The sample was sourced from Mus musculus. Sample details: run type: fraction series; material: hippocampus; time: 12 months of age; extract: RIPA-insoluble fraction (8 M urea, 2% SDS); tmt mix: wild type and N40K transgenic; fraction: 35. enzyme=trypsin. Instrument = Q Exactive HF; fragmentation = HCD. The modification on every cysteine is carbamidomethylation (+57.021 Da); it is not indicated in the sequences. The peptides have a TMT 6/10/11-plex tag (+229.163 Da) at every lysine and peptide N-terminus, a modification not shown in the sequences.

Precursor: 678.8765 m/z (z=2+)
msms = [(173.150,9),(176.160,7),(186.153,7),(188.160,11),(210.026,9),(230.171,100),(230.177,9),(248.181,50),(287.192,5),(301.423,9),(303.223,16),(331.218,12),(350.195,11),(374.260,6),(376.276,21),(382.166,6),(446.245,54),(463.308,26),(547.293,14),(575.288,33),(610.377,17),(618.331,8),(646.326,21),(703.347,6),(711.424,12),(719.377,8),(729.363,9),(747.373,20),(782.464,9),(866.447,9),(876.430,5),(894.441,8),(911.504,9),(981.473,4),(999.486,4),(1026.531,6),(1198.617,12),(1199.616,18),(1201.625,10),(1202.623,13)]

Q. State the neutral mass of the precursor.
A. With 1.00728 as the proton mass, (m/z − 1.00728) × 2 = 1355.738 Da.

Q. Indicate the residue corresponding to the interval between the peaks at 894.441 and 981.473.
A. Gap of 87.032 observed, consistent with residue mass 87.032 for serine (S).

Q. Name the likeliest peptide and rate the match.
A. TDEATFSK
Match confidence: confident

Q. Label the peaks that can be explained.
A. 230.171 cleaved tag | 303.223 a1 | 331.218 b1 | 376.276 y1 | 446.245 b2 | 463.308 y2 | 547.293 a3 | 575.288 b3 | 610.377 y3 | 618.331 a4 | 646.326 b4 | 711.424 y4 | 719.377 a5 | 729.363 b5-18 | 747.373 b5 | 782.464 y5 | 866.447 a6 | 876.430 b6-18 | 894.441 b6 | 911.504 y6 | 981.473 b7 | 1026.531 y7

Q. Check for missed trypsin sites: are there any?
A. None present.

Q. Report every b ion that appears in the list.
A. b1, b2, b3, b4, b5, b6 and b7.

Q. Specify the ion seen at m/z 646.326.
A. m/z 646.326, ion b4, the first 4 residues (TDEA), charge 1+.